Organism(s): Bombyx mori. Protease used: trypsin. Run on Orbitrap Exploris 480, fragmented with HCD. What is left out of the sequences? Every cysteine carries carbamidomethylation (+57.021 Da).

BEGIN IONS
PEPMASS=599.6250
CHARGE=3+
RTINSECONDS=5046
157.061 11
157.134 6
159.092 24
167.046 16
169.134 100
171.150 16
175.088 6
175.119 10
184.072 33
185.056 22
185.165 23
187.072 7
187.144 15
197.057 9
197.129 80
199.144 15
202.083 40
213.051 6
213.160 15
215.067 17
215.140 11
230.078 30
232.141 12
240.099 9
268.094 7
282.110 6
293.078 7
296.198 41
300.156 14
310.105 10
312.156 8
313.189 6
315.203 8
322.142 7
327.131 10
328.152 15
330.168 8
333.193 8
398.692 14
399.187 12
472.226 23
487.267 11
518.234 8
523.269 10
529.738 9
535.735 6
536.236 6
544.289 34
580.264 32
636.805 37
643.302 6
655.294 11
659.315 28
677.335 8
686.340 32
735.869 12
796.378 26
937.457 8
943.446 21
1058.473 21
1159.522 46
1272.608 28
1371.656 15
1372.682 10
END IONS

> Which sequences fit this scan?
NDPVVLTDFHDGPGWK, probability 99%

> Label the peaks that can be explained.
333.19 (y2), 487.27 (y4), 544.29 (y5), 659.32 (y6), 796.38 (y7), 398.69 (y7++), 943.45 (y8), 472.23 (y8++), 1058.47 (y9), 529.74 (y9++), 1159.52 (y10), 580.26 (y10++), 1272.61 (y11), 636.81 (y11++), 686.34 (y12++), 735.87 (y13++), 523.27 (y14+++), 230.08 (b2), 327.13 (b3), 677.34 (y12-H2O++), 213.05 (b2-NH3), 310.11 (b3-NH3), 202.08 (a2), 169.13 (int PV-CO), 171.15 (int VV-CO), 185.17 (int VL-CO), 187.14 (int LT-CO), 197.13 (int PV), 199.14 (int VV), 213.16 (int VL), 215.14 (int LT), 296.20 (int PVV), 312.16 (int DPV), 330.17 (int LTD), 159.09 (imm. W)